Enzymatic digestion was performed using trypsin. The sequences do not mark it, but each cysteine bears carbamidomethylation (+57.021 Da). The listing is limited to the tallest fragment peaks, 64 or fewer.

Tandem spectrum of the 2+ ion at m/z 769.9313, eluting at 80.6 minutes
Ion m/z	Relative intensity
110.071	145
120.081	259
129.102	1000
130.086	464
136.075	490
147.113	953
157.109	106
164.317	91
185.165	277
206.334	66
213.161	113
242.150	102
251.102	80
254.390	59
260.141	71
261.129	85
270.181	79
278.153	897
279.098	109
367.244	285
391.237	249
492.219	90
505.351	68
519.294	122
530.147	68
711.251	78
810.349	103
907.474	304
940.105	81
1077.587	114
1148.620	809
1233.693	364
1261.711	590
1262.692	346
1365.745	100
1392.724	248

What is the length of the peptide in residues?
It contains 14 residues.

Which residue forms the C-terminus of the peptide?
K, that is, lysine.

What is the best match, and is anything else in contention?
RPIPNTPMLGALMK (confidence 0.99)

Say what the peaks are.
y1	147.113
y2	278.153
y3	391.237
y5	519.294
b3	367.244
b8	907.474
b10	1077.587
b11	1148.620
b12	1261.711
y1-H2O	129.102
y1-NH3	130.086
y2-H2O	260.141
y2-NH3	261.129
int(LGA)	242.150

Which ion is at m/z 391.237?
At m/z 391.237: y3, corresponding to the last 3 residues (LMK), charge 1+.

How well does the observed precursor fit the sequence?
The theoretical m/z is 769.9309, which gives an error of +0.5 ppm.

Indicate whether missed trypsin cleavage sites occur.
Missed sites: 0.